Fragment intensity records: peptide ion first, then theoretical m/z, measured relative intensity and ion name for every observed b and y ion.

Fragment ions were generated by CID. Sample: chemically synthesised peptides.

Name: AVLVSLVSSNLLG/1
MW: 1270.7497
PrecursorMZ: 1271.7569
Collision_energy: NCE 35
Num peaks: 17
383.265 1 b4
416.250 1 y4
470.297 3 b5
583.381 27 b6
590.314 4 y6
682.450 78 b7
689.383 11 y7
769.482 28 b8
802.467 7 y8
856.514 9 b9
889.499 11 y9
970.557 63 b10
988.567 3 y10
1083.641 999 b11
1101.651 8 y11
1196.725 774 b12
1200.720 1 y12

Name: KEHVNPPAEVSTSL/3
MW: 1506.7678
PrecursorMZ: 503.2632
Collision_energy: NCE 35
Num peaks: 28
198.106 1 b3++
219.134 213 y2
258.145 9 b2
304.661 29 b5++
320.182 59 y3
353.188 15 b6++
395.204 14 b3
401.714 10 b7++
407.214 70 y4
437.233 86 b8++
501.754 1 b9++
506.282 1 y5
551.288 230 b10++
594.804 350 b11++
608.315 44 b5
625.822 9 y12++
635.325 6 y6
645.328 910 b12++
688.844 999 b13++
705.368 4 b6
706.362 4 y7
802.421 1 b7
803.415 2 y8
873.458 25 b8
900.467 5 y9
1002.500 4 b9
1101.569 2 b10
1188.601 1 b11

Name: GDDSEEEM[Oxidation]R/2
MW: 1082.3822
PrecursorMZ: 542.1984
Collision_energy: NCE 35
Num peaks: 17
173.056 50 b2
175.119 184 y1
288.083 78 b3
322.154 144 y2
355.145 49 y5++
375.115 249 b4
451.197 290 y3
456.174 319 y7++
504.157 303 b5
513.688 122 y8++
580.240 999 y4
633.200 115 b6
709.282 368 y5
762.242 82 b7
796.314 198 y6
909.278 230 b8
911.341 138 y7

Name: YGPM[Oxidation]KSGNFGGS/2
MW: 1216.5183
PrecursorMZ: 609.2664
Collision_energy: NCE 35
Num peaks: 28
220.093 5 y3
221.092 11 b2
318.145 7 b3
367.161 42 y4
369.168 3 b7++
377.180 18 y8++
426.189 7 b8++
450.698 5 y9++
465.180 106 b4
481.204 31 y5
499.224 999 y10++
499.724 999 b9++
527.735 227 y11++
528.234 227 b10++
538.226 91 y6
556.745 184 b11++
593.275 91 b5
625.258 42 y7
680.307 21 b6
737.329 19 b7
753.353 79 y8
851.372 73 b8
900.388 22 y9
997.441 28 y10
998.440 48 b9
1054.462 15 y11
1055.462 13 b10
1112.483 4 b11

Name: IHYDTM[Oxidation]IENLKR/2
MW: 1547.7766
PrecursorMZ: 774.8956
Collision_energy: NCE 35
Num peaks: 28
251.150 228 b2
303.214 95 y2
389.165 15 b6++
414.214 210 b3
416.298 48 y3
460.255 5 y7++
510.229 7 b8++
510.779 48 y8++
529.241 155 b4
530.341 187 y4
567.250 16 b9++
568.292 25 y9++
630.288 35 b5
649.824 286 y10++
659.383 133 y5
687.840 23 b11++
718.354 999 y11++
777.324 7 b6
890.408 87 b7
919.503 55 y7
1019.450 87 b8
1020.551 256 y8
1133.493 37 b9
1135.578 263 y9
1246.577 68 b10
1298.641 650 y10
1374.672 116 b11
1435.700 2 y11

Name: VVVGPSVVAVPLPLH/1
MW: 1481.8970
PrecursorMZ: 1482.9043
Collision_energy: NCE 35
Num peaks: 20
452.287 17 b5
479.298 9 y4
539.319 31 b6
576.350 999 y5
638.387 74 b7
675.419 192 y6
737.456 44 b8
746.456 139 y7
808.493 416 b9
845.524 85 y8
907.561 273 b10
944.593 29 y9
1004.614 10 b11
1031.625 26 y10
1117.698 63 b12
1128.678 62 y11
1185.699 156 y12
1214.751 5 b13
1284.767 56 y13
1327.835 21 b14

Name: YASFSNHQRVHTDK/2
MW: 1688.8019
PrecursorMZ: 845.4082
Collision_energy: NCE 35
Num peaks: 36
262.140 7 y2
322.140 6 b3
363.187 55 y3
404.175 1 b7++
442.241 4 y7++
468.204 1 b8++
469.208 4 b4
500.246 49 y4
546.255 9 b9++
556.240 6 b5
567.792 5 y9++
595.789 11 b10++
599.315 34 y5
611.308 36 y10++
664.318 136 b11++
670.283 11 b6
684.842 43 y11++
714.842 77 b12++
728.358 94 y12++
755.416 148 y6
763.877 253 y13++
772.355 999 b13++
807.342 84 b7
883.474 61 y7
935.401 46 b8
1020.533 56 y8
1091.502 78 b9
1134.576 16 y9
1190.570 149 b10
1221.608 14 y10
1327.629 89 b11
1368.677 3 y11
1428.677 4 b12
1455.709 2 y12
1526.746 2 y13
1543.704 5 b13

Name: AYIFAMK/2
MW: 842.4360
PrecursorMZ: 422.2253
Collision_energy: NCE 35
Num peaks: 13
147.113 18 y1
235.108 362 b2
278.153 16 y2
305.175 16 y5++
348.192 95 b3
349.190 47 y3
386.707 21 y6++
495.260 13 b4
496.259 223 y4
566.297 11 b5
609.343 999 y5
697.338 37 b6
772.406 29 y6

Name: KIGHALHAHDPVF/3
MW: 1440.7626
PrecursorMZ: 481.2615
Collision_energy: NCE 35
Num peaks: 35
150.108 1 b3++
166.086 125 y1
218.637 1 b4++
242.186 4 b2
254.156 5 b5++
265.155 9 y2
299.208 2 b3
310.698 4 b6++
343.169 2 y6++
362.207 34 y3
379.227 17 b7++
411.698 98 y7++
414.746 10 b8++
436.267 15 b4
468.240 14 y8++
483.275 1 b9++
503.759 4 y9++
507.304 9 b5
540.789 131 b10++
572.288 9 y10++
589.315 150 b11++
600.799 35 y11++
614.293 11 y5
620.388 15 b6
638.849 999 b12++
657.341 84 y12++
685.330 10 y6
757.447 3 b7
822.389 5 y7
828.484 3 b8
935.473 1 y8
965.543 2 b9
1006.510 1 y9
1080.570 1 b10
1177.623 1 b11

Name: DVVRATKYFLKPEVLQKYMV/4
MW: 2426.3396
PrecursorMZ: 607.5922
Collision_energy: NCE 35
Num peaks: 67
215.103 56 b2
235.640 24 b4++
249.127 57 y2
257.489 20 b7+++
270.646 6 y4++
271.158 6 b5++
314.171 12 b3
321.682 8 b6++
334.675 8 y5++
385.730 25 b7++
391.217 53 y6++
398.561 8 b10+++
412.190 28 y3
412.234 28 y10+++
440.752 27 y7++
441.259 18 b11+++
449.928 39 y11+++
467.261 162 b8++
470.272 45 b4
473.610 29 b12+++
505.273 31 y8++
516.624 51 b13+++
540.285 419 y4
540.795 419 b9++
541.309 364 b5
549.647 194 b14+++
553.799 258 y9++
587.342 140 b15+++
596.004 115 y14+++
617.847 51 y10++
630.028 80 b16+++
642.357 245 b6
653.365 56 y16+++
661.385 349 b11++
668.344 284 y5
674.389 243 y11++
705.399 155 y17+++
709.911 23 b12++
738.422 402 y18+++
747.923 456 y12++
770.452 999 b7
770.761 999 b19+++
771.445 744 y19+++
774.433 139 b13++
781.428 190 y6
823.967 323 b14++
829.455 496 y13++
880.496 249 y7
880.509 249 b15++
893.502 32 y14++
933.515 20 b8
944.026 9 y15++
944.538 312 b16++
979.545 20 y16++
1008.586 51 b17++
1009.539 42 y8
1057.595 3 y17++
1080.584 14 b9
1106.591 103 y9
1155.638 1 b19++
1156.664 1 y19++
1193.668 22 b10
1234.686 6 y10
1321.763 7 b11
1347.771 2 y11
1418.815 1 b12
1494.839 1 y12

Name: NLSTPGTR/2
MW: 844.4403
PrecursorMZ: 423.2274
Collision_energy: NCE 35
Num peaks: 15
175.119 56 y1
228.134 452 b2
266.148 9 y5++
276.167 14 y2
315.166 73 b3
333.188 16 y3
366.206 40 y7++
416.214 59 b4
430.241 163 y4
513.267 27 b5
531.289 177 y5
570.288 19 b6
618.321 999 y6
671.336 12 b7
731.405 16 y7